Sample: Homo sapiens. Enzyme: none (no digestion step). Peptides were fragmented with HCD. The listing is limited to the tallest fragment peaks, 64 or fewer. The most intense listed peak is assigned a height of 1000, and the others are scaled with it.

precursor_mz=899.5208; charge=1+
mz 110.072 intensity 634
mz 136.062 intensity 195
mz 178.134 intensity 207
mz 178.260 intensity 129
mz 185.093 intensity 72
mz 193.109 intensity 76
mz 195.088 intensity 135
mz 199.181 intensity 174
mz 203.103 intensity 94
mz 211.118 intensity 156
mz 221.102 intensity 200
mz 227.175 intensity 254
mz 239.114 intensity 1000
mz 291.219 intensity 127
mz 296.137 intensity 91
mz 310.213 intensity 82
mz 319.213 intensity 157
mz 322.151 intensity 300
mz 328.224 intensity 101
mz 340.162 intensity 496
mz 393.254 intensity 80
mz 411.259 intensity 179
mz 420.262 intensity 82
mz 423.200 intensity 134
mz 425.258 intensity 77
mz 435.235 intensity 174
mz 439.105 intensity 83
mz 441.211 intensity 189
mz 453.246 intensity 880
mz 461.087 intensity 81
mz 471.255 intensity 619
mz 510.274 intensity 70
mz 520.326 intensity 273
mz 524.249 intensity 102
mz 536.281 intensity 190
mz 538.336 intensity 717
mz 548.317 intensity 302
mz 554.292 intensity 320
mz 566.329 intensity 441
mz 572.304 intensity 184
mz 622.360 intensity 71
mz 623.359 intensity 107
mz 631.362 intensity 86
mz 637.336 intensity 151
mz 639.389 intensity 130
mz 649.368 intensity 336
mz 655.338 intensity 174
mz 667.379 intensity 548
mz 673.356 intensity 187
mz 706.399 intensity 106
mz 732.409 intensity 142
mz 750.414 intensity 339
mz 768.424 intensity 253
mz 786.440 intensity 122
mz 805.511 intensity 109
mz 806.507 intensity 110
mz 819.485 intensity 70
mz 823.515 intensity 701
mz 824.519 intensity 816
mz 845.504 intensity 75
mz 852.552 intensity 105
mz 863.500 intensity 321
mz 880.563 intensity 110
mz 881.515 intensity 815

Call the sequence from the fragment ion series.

The uncharged mass of the precursor at m/z 899.5208 (1+) is 898.514 Da.

y-ion series, C-terminus onward, starting at 19.018 (water plus a proton):
y ion 471.255: +452.237 = a gap, left open
y ion 572.304: +101.049 = T
y ion 673.356: +101.052 = T
y ion 786.440: +113.084 = L/I
The last y ion falls 113.08 short of MH+, which corresponds to L/I

In the b series, reading runs from the N-terminus and begins at a proton (1.007):
b2 227.175: +226.168 = a gap consistent with L/I + L/I
b3 328.224: +101.049 = T
b5 566.329: +238.105 = perhaps H + T (order unknown)
b6 667.379: +101.050 = T
b7 768.424: +101.045 = T
The whole peptide (MH+ - H2O) lies 113.09 above the last b ion, matching L/I

b 566.329 plus y 471.255 differs from the neutral mass plus two protons by 137.06 = H

The matched sequence, ILTTHTTL, has a theoretical mass of 898.512 Da. Caveat: nothing in these steps tells L from I.

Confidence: 0.99
Assignments: {"y4": 471.255, "y5": 572.304, "y6": 673.356, "y7": 786.440, "b2": 227.175, "b3": 328.224, "b5": 566.329, "b6": 667.379, "b7": 768.424, "y4-H2O": 453.246, "y5-H2O": 554.292, "y6-H2O": 655.338, "b4-H2O": 411.259, "b5-H2O": 548.317, "b6-H2O": 649.368, "b7-H2O": 750.414, "a2": 199.181, "a5": 538.336, "p-H2O": 881.515, "internal-TT-H2O": 185.093, "internal-TT": 203.103, "internal-TH-CO": 211.118, "internal-TH-H2O": 221.102, "internal-TH": 239.114, "internal-TTH-H2O": 322.151, "internal-TTH": 340.162, "internal-TTHT": 441.211, "imm H": 110.072}